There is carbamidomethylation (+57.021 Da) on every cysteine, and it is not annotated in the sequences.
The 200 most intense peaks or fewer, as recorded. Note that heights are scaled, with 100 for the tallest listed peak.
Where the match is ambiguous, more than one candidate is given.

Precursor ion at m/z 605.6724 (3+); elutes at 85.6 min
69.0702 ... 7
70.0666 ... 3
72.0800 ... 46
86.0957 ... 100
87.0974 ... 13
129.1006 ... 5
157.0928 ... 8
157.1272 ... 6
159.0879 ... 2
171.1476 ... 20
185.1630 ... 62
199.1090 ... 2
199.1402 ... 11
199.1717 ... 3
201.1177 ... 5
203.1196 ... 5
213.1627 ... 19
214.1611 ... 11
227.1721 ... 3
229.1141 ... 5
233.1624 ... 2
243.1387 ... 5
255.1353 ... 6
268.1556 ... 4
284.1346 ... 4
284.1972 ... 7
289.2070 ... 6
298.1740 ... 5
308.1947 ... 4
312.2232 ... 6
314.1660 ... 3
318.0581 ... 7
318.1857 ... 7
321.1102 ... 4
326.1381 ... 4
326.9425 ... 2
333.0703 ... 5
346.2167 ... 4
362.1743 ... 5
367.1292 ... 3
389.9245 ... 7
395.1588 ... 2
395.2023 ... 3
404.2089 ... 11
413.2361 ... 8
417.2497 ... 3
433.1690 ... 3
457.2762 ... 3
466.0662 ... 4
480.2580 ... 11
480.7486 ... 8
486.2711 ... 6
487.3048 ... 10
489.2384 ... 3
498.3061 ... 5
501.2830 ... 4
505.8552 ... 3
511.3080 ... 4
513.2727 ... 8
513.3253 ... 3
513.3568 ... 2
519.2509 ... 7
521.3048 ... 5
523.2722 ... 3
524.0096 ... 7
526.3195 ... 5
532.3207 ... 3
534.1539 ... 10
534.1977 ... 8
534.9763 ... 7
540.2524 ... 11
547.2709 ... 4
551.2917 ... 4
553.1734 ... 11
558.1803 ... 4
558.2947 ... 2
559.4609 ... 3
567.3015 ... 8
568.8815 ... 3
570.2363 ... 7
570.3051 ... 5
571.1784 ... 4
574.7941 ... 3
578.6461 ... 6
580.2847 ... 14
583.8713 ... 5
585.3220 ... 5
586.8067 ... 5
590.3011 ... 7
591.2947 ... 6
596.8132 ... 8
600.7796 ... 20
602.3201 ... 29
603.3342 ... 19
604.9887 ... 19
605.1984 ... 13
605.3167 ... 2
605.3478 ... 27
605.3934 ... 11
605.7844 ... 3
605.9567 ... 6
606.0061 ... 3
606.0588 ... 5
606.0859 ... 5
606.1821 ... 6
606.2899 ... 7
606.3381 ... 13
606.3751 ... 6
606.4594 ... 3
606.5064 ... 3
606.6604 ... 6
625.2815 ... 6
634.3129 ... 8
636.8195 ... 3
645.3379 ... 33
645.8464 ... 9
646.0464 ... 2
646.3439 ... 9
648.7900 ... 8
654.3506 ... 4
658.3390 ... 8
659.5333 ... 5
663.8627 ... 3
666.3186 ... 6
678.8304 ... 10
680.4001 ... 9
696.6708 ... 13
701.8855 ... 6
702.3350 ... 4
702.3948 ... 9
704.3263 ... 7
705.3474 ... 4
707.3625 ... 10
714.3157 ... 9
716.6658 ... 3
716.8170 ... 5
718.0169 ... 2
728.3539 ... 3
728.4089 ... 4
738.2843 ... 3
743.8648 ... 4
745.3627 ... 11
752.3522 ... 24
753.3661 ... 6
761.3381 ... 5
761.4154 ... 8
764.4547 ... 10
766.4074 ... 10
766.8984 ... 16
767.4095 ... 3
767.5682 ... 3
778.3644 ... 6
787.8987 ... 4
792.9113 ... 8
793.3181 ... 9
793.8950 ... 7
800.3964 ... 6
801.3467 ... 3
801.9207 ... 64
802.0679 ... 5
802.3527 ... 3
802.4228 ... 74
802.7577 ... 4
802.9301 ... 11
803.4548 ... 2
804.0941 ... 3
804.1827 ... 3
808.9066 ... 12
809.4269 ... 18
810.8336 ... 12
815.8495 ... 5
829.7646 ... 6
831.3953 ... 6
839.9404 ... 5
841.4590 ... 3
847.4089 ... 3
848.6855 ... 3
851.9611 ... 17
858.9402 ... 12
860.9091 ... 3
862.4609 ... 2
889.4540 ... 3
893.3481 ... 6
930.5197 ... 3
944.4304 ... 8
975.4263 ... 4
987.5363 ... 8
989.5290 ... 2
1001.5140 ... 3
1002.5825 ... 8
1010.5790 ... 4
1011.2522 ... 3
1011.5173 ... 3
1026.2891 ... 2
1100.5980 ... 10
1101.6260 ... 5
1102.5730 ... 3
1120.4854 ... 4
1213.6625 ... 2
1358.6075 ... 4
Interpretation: LVAELPEGGVLLLENAR and a sodium ion in place of a proton (+21.982 Da), position not fixed by the fragments (0.90)
Identified fragments:
m/z 489.2384: y4
m/z 602.3201: y5
m/z 521.3048: y10^2
m/z 596.8132: y11^2
m/z 645.3379: y12^2
m/z 701.8855: y13^2
m/z 766.4074: y14^2
m/z 801.9207: y15^2
m/z 213.1627: b2
m/z 284.1972: b3
m/z 413.2361: b4
m/z 526.3195: b5
m/z 1100.5980: b11
m/z 1213.6625: b12
m/z 636.8195: y12-17^2
m/z 792.9113: y15-18^2
m/z 185.1630: a2
m/z 70.0666: P immonium
m/z 72.0800: V immonium
m/z 86.0957: L/I immonium
m/z 802.4228: y15^2 13C
m/z 802.9301: y15^2 13C2

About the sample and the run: The sample was obtained from Morus alba. Recorded for this sample: material: suspension culture cells; extract: total protein, phenol extraction, tryptic digest; time: 72 h. Protease used: trypsin. These are CID spectra acquired on 6550 iFunnel Q-TOF LC/MS.